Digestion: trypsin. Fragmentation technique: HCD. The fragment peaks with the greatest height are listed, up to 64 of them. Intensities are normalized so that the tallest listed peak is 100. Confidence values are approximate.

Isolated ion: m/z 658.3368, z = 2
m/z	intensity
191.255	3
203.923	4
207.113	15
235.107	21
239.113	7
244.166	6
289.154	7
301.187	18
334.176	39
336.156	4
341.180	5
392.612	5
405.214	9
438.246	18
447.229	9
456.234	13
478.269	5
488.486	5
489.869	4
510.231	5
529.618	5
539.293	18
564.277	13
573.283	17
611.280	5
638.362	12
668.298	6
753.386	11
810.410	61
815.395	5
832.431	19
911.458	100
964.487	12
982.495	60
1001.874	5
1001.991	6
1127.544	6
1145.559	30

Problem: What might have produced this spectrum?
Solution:
1. GIYATGDVTHGPK [99%]

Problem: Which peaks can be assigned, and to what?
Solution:
* 244.166 = y2
* 301.187 = y3
* 438.246 = y4
* 539.293 = y5
* 638.362 = y6
* 753.386 = y7
* 810.410 = y8
* 911.458 = y9
* 456.234 = y9++
* 982.495 = y10
* 1145.559 = y11
* 573.283 = y11++
* 334.176 = b3
* 405.214 = b4
* 447.229 = y9-H2O++
* 964.487 = y10-H2O
* 1127.544 = y11-H2O
* 564.277 = y11-H2O++
* 207.113 = internal YA-CO
* 235.107 = internal YA
* 239.113 = internal TH
* 336.156 = internal YAT